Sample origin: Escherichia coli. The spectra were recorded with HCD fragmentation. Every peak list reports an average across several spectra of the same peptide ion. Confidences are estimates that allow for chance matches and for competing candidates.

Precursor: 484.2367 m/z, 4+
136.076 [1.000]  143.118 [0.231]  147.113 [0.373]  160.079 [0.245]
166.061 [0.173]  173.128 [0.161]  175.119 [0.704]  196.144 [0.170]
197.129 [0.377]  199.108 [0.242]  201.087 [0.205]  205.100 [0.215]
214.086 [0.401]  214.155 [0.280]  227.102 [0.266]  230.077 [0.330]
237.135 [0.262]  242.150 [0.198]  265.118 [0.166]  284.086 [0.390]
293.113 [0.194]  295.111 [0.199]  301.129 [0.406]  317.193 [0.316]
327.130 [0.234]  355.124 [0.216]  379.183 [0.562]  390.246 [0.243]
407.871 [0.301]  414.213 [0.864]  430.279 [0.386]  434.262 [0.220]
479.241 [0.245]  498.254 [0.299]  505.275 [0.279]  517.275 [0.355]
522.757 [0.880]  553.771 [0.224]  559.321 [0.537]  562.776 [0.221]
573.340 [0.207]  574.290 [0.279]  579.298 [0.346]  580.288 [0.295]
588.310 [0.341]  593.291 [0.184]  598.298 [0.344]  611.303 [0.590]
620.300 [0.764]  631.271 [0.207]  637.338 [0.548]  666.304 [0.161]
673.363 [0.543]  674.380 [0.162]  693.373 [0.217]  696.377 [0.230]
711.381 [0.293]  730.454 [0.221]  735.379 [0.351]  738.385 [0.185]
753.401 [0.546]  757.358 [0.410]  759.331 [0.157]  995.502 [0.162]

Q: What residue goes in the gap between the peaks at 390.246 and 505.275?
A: Delta = 115.029; match: aspartate (D) (residue mass 115.027).

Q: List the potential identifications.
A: QIYEDQLSSLHN[+0.9840]DSKR [firm]

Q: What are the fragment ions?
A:
136.076 Y immonium
175.119 y1
214.155 a2
242.150 b2
379.183 y6++
390.246 y3
479.241 y8++
505.275 y4
522.757 y9++
579.298 y10++
620.300 y5
631.271 b5-H2O
757.358 y6
759.331 b6-H2O

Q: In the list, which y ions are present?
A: y1, y3, y4, y5, y6, y8, y9 and y10.

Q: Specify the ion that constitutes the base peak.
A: Peak at m/z 136.076, assigned Y immonium: the immonium ion of tyrosine.

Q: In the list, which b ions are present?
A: b2.

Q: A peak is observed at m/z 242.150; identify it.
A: The identity of the m/z 242.150 peak is b2: the first 2 residues (QI), charge 1+.